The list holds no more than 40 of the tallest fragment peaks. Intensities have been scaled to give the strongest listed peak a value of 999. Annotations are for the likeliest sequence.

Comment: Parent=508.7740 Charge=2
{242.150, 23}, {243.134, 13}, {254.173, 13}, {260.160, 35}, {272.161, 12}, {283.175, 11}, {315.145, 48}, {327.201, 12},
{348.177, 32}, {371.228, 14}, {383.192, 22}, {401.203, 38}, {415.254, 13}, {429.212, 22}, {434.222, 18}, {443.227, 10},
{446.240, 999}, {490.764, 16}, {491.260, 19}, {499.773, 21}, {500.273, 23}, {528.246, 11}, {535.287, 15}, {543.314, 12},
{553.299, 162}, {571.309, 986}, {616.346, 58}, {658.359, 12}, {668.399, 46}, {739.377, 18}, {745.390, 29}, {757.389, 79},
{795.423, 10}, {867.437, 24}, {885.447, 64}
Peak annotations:
260.160 → y2
446.240 → y3
616.346 → y5
745.390 → y6
272.161 → b3
401.203 → b4
571.309 → b6
757.389 → b7
885.447 → b8
242.150 → y2-18
243.134 → y2-17
429.212 → y3-17
383.192 → b4-18
553.299 → b6-18
739.377 → b7-18
867.437 → b8-18
543.314 → a6
499.773 → precursor-18^2
315.145 → int(WQ)
500.273 → precursor-18^2 isotope
Rank 1: GLTEGIWQL (prob. 98%)
Mods: none | Monoisotopic mass: 1015.5338 Da | Precursor error: -0.4 ppm | Cleavages seen: 5 of 8 | Taxon: Homo sapiens

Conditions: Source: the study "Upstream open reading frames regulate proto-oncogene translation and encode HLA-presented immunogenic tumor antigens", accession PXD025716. Sample: Homo sapiens. HLA class I immunoaffinity purification with pan-HLA antibody W6/32 from CD34-enriched progenitor cells; peptides separated on 25 cm PepMap nano-LC column, 90 min gradient, Orbitrap Fusion Lumos, data-dependent top-speed CID, m/z 400–650. Enzyme: none (no digestion step). Fragmentation was carried out by CID.